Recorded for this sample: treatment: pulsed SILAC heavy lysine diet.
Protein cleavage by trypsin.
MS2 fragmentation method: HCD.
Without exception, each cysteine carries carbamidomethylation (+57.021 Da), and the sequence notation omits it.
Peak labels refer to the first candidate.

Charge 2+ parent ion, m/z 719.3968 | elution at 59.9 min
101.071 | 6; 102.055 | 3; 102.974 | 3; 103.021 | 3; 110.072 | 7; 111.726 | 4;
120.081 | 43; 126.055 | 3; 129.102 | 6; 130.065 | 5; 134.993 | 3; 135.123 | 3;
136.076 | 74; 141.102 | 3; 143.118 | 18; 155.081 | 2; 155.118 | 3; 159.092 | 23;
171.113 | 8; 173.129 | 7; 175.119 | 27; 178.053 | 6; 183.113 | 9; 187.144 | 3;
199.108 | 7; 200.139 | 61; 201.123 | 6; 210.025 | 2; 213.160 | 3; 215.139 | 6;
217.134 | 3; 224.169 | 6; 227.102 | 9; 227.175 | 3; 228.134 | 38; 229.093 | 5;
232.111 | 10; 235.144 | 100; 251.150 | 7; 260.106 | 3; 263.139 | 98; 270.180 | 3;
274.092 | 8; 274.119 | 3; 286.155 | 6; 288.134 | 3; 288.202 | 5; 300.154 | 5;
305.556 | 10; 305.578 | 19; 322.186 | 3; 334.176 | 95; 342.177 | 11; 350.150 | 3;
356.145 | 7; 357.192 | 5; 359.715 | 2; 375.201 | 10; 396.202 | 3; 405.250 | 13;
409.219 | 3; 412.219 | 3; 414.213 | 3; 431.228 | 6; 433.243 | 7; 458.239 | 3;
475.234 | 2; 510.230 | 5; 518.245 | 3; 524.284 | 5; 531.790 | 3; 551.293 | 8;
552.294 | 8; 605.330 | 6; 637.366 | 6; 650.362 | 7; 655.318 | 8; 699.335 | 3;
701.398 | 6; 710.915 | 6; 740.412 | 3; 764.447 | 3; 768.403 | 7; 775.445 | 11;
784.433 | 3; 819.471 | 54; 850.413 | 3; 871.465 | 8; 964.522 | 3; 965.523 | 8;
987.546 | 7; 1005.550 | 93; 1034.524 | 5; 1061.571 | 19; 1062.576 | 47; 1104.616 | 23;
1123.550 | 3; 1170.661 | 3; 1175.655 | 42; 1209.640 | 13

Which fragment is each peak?
136.076 [imm. Y], 143.118 [internal VA-28], 159.092 [imm. W], 171.113 [internal VA], 175.119 [y1], 199.108 [internal TP], 227.175 [internal IL], 235.144 [a2], 263.139 [b2], 270.180 [internal VAV], 286.155 [internal VW], 288.134 [internal WT], 288.202 [y2], 334.176 [b3], 357.192 [internal AVW], 359.715 [y6^2], 405.250 [a4], 431.228 [internal PYGI], 433.243 [b4], 458.239 [internal AVWT], 701.398 [y6-17], 819.471 [y7], 987.546 [y8-18], 1005.550 [y8], 1104.616 [y9], 1175.655 [y10]

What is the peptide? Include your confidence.
YVAVWTPYGILR
Certainty: secure